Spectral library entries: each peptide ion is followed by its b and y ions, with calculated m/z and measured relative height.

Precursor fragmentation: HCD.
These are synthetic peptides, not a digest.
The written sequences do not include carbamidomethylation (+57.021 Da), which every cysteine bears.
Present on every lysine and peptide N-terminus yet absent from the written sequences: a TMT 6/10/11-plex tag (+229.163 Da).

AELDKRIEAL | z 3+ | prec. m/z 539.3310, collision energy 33
132.102 3 y1 / 203.139 2 y2 / 301.207 2 b1 / 430.250 5 b2 / 479.816 100 y6^2
508.313 3 b5^2 / 543.334 2 b3 / 593.871 5 y8^2 / 658.361 35 b4

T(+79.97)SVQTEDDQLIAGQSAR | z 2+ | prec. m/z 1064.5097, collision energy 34
175.119 33 y1 / 246.156 10 y2 / 333.188 14 y3 / 411.184 40 b1 / 461.247 9 y4
498.216 9 b2 / 518.268 31 y5 / 589.305 57 y6 / 597.285 15 b3 / 702.389 26 y7
725.343 18 b4 / 815.473 17 y8 / 943.532 100 y9 / 955.434 6 b6 / 1058.559 65 y10
1070.460 8 b7 / 1173.586 18 y11 / 1185.487 11 b8 / 1302.628 14 y12 / 1313.546 5 b9
1403.676 31 y13 / 1426.630 3 b10 / 1531.735 24 y14 / 1539.714 3 b11 / 1630.803 14 y15
1717.835 28 y16

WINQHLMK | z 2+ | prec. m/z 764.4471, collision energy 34
376.276 73 y1 / 416.250 100 b1 / 507.316 77 y2 / 529.334 36 b2 / 620.400 56 y3
643.377 41 b3 / 757.459 30 y4 / 771.435 54 b4 / 908.494 54 b5 / 999.561 24 y6
1021.578 26 b6 / 1112.645 22 y7

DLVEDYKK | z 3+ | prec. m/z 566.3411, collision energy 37
345.197 33 b1 / 367.270 2 y2^2 / 376.276 28 y1 / 448.802 100 y3^2 / 458.281 18 b2
506.316 13 y4^2 / 557.350 11 b3 / 570.837 13 y5^2 / 620.371 19 y6^2 / 661.374 8 b7^2
676.913 38 y7^2 / 686.392 11 b4 / 733.534 3 y2 / 801.419 52 b5 / 896.597 2 y3
964.482 3 b6 / 1011.624 3 y4 / 1140.667 4 y5

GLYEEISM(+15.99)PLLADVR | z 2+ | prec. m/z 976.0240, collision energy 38
175.119 15 y1 / 274.187 100 y2 / 287.192 12 b1 / 389.214 3 y3 / 400.276 14 b2
460.251 1 y4 / 563.339 9 b3 / 573.336 2 y5 / 692.382 11 b4 / 783.472 6 y7
821.424 19 b5 / 934.508 9 b6 / 1021.540 8 b7 / 1168.576 1 b8

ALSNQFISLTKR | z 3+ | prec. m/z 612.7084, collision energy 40
175.119 69 y1 / 266.692 5 y2^2 / 301.207 77 b1 / 373.758 6 y4^2 / 414.291 70 b2
417.274 10 y5^2 / 473.816 9 y6^2 / 501.323 47 b3 / 532.377 6 y2 / 547.350 9 y7^2
611.379 7 y8^2 / 615.366 64 b4 / 633.424 15 y3 / 668.401 9 y9^2 / 711.917 24 y10^2
743.425 100 b5 / 746.509 10 y4 / 768.459 24 y11^2 / 831.503 27 b11^2 / 833.541 51 y5
890.493 39 b6 / 946.625 29 y6 / 1003.577 10 b7 / 1090.609 7 b8 / 1093.693 19 y7
1203.693 3 b9 / 1221.752 7 y8 / 1304.741 2 b10 / 1335.795 6 y9 / 1422.827 7 y10

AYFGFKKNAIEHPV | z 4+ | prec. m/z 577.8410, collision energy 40
215.139 100 y2 / 301.207 8 b1 / 352.198 2 y3 / 464.271 9 b2 / 510.653 3 b7^3
548.667 11 b8^3 / 572.346 30 b9^3 / 586.847 2 b6^2 / 610.041 26 b10^3 / 611.339 3 b3
653.055 50 b11^3 / 668.361 3 b4 / 698.742 8 b12^3 / 765.476 5 b7^2 / 822.497 6 b8^2
858.016 6 b9^2 / 914.558 4 b10^2 / 979.079 6 b11^2